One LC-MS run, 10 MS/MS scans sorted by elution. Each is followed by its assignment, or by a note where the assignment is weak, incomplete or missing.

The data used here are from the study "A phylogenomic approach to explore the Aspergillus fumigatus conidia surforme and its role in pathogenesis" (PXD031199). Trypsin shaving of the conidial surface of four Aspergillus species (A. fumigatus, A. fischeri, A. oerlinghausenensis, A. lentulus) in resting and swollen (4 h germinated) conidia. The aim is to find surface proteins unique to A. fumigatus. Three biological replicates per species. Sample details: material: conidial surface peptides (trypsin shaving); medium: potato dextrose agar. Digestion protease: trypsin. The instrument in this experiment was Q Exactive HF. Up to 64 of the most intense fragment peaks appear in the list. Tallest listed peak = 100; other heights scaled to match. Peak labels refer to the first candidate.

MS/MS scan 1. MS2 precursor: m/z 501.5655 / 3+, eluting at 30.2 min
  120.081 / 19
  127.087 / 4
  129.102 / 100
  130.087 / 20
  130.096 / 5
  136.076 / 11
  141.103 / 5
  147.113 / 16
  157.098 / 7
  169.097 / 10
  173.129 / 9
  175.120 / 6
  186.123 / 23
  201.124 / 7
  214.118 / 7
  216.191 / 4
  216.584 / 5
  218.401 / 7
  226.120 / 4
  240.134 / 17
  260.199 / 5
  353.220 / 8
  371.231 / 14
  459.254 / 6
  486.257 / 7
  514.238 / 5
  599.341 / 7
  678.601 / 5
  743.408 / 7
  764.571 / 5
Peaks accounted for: 371.231 -> b3 +KLE, 486.257 -> b4 +D, 599.341 -> b5 +L, 353.220 -> b3-H2O
Potential peptides: {"KLEDLSPSTHNM[Oxidation]D": 0.65}

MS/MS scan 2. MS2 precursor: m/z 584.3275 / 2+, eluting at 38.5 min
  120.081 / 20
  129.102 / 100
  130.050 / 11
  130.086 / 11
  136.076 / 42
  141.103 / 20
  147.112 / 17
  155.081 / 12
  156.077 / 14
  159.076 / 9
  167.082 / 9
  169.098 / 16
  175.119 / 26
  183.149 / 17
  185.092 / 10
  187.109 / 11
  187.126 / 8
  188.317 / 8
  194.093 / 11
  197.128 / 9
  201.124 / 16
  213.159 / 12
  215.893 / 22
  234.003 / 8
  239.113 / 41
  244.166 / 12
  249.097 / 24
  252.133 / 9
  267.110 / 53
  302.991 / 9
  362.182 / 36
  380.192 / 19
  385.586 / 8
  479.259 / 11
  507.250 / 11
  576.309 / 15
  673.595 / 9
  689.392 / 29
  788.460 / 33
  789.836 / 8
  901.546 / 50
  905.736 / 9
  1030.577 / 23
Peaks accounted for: 175.119 -> y1 +R, 576.309 -> y6, 689.392 -> y7 +L, 788.460 -> y8 +V, 901.546 -> y9 +I, 1030.577 -> y10 +E, 267.110 -> b2 +HE, 380.192 -> b3 +I, 479.259 -> b4 +V, 249.097 -> b2-H2O, 362.182 -> b3-H2O, 239.113 -> a2, 213.159 -> int. IV
Potential peptides: {"HEIVLVGGSTR": 0.99}

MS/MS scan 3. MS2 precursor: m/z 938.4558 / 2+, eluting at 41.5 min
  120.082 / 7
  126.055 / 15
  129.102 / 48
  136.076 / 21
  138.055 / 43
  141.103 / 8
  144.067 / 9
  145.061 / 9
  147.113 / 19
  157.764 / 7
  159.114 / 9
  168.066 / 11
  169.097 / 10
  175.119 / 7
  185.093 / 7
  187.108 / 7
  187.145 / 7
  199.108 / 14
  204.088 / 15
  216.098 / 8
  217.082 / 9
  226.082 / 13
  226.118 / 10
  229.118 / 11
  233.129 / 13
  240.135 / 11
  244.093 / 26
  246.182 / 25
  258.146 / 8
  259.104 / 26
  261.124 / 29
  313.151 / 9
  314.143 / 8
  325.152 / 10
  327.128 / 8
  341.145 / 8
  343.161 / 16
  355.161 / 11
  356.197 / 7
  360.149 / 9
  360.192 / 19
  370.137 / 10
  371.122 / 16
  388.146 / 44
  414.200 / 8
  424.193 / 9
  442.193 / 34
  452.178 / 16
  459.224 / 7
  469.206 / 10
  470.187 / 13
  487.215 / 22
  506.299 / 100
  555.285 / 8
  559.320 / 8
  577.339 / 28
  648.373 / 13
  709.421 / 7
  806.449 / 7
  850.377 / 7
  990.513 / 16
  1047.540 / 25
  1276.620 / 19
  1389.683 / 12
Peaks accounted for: 147.113 -> y1 +K, 246.182 -> y2 +V, 506.299 -> y4 +PY, 577.339 -> y5 +A, 648.373 -> y6 +A, 806.449 -> y8 +SA, 1047.540 -> y11 +GPS, 1276.620 -> y13 +ND, 145.061 -> b2 +SG, 259.104 -> b3 +N, 388.146 -> b4 +E, 487.215 -> b5 +V, 129.102 -> y1-H2O, 370.137 -> b4-H2O, 371.122 -> b4-NH3, 469.206 -> b5-H2O, 470.187 -> b5-NH3, 360.149 -> a4, 459.224 -> a5, 141.103 -> int. AP-CO, 169.097 -> int. AP, 185.093 -> int. PS, 216.098 -> int. NE-CO, 226.082 -> int. NE-H2O, 229.118 -> int. EV, 233.129 -> int. PY-CO, 240.135 -> int. AAP, 244.093 -> int. NE, 261.124 -> int. PY, 325.152 -> int. NEV-H2O, 343.161 -> int. NEV, 360.192 -> int. PYV, 414.200 -> int. PSSAA, 136.076 -> imm(Y)
Potential peptides: {"SGNEVINDGPSSAAAPYVK": 0.99}

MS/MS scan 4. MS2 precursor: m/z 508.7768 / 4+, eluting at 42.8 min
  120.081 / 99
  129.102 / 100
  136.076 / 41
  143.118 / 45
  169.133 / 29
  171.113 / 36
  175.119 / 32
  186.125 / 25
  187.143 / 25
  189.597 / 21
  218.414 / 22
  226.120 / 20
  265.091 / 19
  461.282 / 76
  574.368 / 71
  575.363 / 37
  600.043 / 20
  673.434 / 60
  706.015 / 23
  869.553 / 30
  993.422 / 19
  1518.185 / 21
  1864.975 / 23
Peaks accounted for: 175.119 -> y1 +R, 461.282 -> y4 +GKT, 574.368 -> y5 +L, 673.434 -> y6 +V, 869.553 -> y8 +PV, 171.113 -> b2 +VA, 143.118 -> a2
Potential peptides: {"VANPSHLEAEDPVVLGKTR": 0.90}

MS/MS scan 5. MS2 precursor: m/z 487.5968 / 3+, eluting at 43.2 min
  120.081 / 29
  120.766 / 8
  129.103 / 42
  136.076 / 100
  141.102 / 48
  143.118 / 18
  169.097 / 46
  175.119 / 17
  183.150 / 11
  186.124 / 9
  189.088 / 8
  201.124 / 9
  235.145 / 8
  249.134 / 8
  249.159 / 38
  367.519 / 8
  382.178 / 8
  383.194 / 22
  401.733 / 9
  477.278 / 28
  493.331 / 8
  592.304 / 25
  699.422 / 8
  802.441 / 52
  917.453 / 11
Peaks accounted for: 175.119 -> y1 +R, 477.278 -> y4 +SKS, 592.304 -> y5 +D, 802.441 -> y7 +PL, 249.159 -> a2, 141.102 -> int. PA-CO, 169.097 -> int. PA, 383.194 -> int. PAVD, 136.076 -> imm(Y)
Potential peptides: {"IYPAVDPLDSKSR": 0.90}

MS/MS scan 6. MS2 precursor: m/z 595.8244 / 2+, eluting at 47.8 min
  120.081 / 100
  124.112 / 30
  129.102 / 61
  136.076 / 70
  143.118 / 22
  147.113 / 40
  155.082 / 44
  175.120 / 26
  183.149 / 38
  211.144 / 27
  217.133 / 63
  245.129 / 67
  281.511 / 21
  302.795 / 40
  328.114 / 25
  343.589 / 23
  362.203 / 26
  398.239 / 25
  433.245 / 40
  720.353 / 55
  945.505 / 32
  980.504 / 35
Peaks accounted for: 147.113 -> y1 +K, 362.203 -> y4 +SGA, 433.245 -> y5 +A, 720.353 -> y8 +TAD, 980.504 -> y10 +FI, 211.144 -> b2 +LP, 129.102 -> y1-H2O, 183.149 -> a2, 120.081 -> imm(F)
Potential peptides: {"LPFITADASGAK": 0.90}

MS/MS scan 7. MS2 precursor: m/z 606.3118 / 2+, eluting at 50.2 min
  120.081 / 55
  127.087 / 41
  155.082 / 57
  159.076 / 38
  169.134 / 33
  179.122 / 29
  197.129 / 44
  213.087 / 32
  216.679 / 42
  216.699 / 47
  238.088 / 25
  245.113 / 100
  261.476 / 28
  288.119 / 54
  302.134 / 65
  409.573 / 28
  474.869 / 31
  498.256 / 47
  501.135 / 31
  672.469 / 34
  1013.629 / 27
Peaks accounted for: 245.113 -> y2 +PE, 302.134 -> y3 +G, 498.256 -> y5 +PV, 159.076 -> b2 +TG, 288.119 -> b3 +E
Potential peptides: {"TGEIVDVPVGPE": 0.90}

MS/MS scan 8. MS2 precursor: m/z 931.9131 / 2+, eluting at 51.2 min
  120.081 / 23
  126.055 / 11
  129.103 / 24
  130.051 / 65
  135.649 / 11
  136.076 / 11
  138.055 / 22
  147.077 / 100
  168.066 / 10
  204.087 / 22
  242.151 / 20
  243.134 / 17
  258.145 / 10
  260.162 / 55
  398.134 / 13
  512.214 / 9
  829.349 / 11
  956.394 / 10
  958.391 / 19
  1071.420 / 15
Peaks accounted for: 147.077 -> y1 +Q, 260.162 -> y2 +I, 829.349 -> b7, 958.391 -> b8 +E, 130.051 -> y1-NH3, 242.151 -> y2-H2O, 243.134 -> y2-NH3, 398.134 -> b4-H2O, 1071.420 -> b9-H2O, 258.145 -> int. TGV, 136.076 -> imm(Y)
Potential peptides: {"EGNDLYHEMQETGVIQ": 0.90}

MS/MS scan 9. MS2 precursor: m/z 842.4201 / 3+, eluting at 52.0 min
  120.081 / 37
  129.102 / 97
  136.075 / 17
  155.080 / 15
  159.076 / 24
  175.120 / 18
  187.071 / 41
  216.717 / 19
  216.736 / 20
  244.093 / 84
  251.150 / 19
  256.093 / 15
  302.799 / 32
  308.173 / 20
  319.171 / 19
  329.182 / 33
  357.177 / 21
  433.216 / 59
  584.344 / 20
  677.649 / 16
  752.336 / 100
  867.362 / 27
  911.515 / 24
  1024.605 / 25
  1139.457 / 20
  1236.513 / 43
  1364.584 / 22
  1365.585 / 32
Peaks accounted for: 175.120 -> y1 +R, 319.171 -> y3 +SG, 433.216 -> y4 +N, 752.336 -> y7 +GFD, 867.362 -> y8 +N[Deamidated], 1139.457 -> y11 +GSQ, 1236.513 -> y12 +P, 1364.584 -> y14 +GA, 187.071 -> b2 +DA, 244.093 -> b3 +G, 357.177 -> b4 +L, 584.344 -> b6 +KV, 911.515 -> b9 +VID, 1024.605 -> b10 +L, 159.076 -> a2, 329.182 -> a4, 155.080 -> int. PG, 251.150 -> int. LH, 308.173 -> int. LHG, 120.081 -> imm(F), 1365.585 -> y14 M+1
Potential peptides: {"DAGLKVVIDLHGAPGSQN[Deamidated]GFDNSGR": 0.99}

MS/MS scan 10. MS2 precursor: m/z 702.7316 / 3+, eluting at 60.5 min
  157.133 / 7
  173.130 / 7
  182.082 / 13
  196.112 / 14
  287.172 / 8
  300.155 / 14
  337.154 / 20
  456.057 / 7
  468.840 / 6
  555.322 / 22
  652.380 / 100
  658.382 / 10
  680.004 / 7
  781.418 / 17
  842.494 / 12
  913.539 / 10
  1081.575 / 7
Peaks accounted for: 555.322 -> y5, 652.380 -> y6 +P, 781.418 -> y7 +E, 842.494 -> b8, 913.539 -> b9 +A, 173.130 -> a2, 287.172 -> int. TGK, 300.155 -> int. AID
Potential peptides: {"VTGKTLLEAIDAIEPPVRPS": 0.45, "VTGKTLIEAIDAIEPPVRPS": 0.45}